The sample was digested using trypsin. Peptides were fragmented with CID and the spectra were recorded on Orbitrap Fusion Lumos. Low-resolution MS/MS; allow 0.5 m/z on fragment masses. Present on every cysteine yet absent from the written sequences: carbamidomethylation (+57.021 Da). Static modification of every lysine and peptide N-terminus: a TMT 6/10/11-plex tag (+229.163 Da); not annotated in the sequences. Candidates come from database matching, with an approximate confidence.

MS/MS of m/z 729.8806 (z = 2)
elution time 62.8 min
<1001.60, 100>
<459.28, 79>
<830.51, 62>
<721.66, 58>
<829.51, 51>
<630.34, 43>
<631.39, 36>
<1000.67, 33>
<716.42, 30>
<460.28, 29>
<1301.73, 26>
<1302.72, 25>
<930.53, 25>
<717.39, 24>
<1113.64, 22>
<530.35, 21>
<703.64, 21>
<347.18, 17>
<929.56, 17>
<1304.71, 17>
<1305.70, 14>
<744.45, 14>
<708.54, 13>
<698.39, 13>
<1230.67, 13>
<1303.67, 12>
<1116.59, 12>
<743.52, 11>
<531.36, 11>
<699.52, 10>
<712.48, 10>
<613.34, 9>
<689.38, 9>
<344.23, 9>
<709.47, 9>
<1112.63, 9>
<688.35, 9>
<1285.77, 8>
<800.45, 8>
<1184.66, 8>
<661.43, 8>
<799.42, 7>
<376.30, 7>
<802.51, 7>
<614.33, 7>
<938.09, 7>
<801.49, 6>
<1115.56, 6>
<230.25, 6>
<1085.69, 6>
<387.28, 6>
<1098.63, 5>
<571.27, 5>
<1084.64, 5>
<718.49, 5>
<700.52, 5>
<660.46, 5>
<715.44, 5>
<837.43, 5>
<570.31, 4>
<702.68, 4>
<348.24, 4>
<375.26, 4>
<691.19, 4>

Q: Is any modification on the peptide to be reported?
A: No, nothing to report.

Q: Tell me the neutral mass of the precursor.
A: 1457.747 Da, obtained as 2 × (m/z − 1.00728).

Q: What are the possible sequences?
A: NDAWLPGEATR [almost certain, 99%]

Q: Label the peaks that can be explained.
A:
344.23: b1
347.18: y3
459.28: b2
460.28: b2 iso1
530.35: b3
613.34: y6-NH3
630.34: y6
688.35: a4
698.39: b4-H2O
716.42: b4
743.52: y7
829.51: b5
929.56: y8
1000.67: y9
1084.64: a8
1098.63: y10-NH3
1112.63: b8
1115.56: y10

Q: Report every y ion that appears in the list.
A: y3, y6, y7, y8, y9 and y10.

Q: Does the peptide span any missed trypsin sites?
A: No, none.